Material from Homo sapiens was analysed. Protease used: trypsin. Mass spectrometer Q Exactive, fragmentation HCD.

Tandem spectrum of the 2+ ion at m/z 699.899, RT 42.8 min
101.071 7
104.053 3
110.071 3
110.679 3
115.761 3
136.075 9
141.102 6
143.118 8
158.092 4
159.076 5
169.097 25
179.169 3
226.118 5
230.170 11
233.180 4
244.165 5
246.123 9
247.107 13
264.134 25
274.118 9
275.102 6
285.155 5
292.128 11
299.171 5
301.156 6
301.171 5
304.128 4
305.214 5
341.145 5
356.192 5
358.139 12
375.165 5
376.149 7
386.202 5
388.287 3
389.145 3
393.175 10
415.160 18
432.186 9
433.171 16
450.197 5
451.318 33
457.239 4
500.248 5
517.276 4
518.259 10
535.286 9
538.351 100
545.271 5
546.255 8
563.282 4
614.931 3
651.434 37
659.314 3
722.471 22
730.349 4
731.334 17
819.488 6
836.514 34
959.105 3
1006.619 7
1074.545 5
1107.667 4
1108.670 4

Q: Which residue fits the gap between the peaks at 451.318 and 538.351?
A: Measured gap 87.033 versus residue mass 87.032: a match to serine (S).

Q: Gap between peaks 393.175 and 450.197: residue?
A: The observed gap, 57.022, agrees with the residue mass of glycine (G), 57.021.

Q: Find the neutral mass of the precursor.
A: First m/z − 1.00728, then × 2: 1397.783 Da.

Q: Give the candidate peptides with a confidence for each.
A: QYTGINAISK[+304.2071]
Estimated confidence: 0.99

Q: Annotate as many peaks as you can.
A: 451.318 is y1 +K[+304.2071], 538.351 is y2 +S, 651.434 is y3 +I, 722.471 is y4 +A, 836.514 is y5 +N, 1006.619 is y7 +GI, 1107.667 is y8 +T, 292.128 is b2 +QY, 393.175 is b3 +T, 450.197 is b4 +G, 563.282 is b5 +I, 819.488 is y5-17, 274.118 is b2-18, 275.102 is b2-17, 375.165 is b3-18, 376.149 is b3-17, 432.186 is b4-18, 433.171 is b4-17, 545.271 is b5-18, 546.255 is b5-17, 659.314 is b6-18, 730.349 is b7-18, 731.334 is b7-17, 101.071 is a1, 264.134 is a2, 535.286 is a5, 159.076 is internal TG, 285.155 is internal GIN, 299.171 is internal INA, 356.192 is internal GINA, 386.202 is internal TGIN, 136.075 is imm Y, 305.214 is tag ion, 1108.670 is y8 13C

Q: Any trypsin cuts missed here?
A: No missed cleavages.